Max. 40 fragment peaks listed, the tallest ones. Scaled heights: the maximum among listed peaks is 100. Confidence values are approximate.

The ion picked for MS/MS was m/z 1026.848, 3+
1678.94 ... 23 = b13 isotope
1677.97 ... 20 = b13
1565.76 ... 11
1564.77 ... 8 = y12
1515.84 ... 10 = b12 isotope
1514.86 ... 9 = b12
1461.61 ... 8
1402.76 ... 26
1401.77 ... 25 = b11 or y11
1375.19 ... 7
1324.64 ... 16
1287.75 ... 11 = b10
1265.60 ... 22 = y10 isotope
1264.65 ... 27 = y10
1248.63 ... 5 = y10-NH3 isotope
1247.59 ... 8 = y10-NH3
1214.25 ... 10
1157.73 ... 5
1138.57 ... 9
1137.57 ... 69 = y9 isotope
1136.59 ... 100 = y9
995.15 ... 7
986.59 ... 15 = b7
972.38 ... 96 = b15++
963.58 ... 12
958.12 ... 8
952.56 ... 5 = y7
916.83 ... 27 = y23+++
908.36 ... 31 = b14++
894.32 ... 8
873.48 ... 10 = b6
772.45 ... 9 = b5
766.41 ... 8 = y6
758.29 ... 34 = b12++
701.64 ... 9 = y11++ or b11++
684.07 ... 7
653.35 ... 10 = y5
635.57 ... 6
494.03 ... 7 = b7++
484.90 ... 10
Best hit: (tmt)-TTPNETISTLNLYHQPSWIFC(cam)NGR (0.99)
Molecular formula: C134[13C]4H209N36[15N]O41S
Monoisotopic mass: 3077.5232 Da
Matched intensity: 80%
Backbone bonds with an ion: 12 of 23
Protein's organism: Homo sapiens
Observed mass: 3077.522 Da

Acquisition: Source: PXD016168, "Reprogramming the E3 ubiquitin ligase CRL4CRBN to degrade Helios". The origin of the sample is Homo sapiens. Sample details: run type: fraction series; strain: Jurkat; material: cells; health: T-cell acute lymphoblastic leukemia cell line; time: 4 hours; tmt channels: vehicle (DMSO) x3, ALV1 1 µM, ALV2 1 µM; fraction: 22. The proteins underwent trypsin digestion. The spectra come from Orbitrap Fusion Lumos, and fragmentation was by CID. Expect fragment mass errors of up to 0.5 m/z.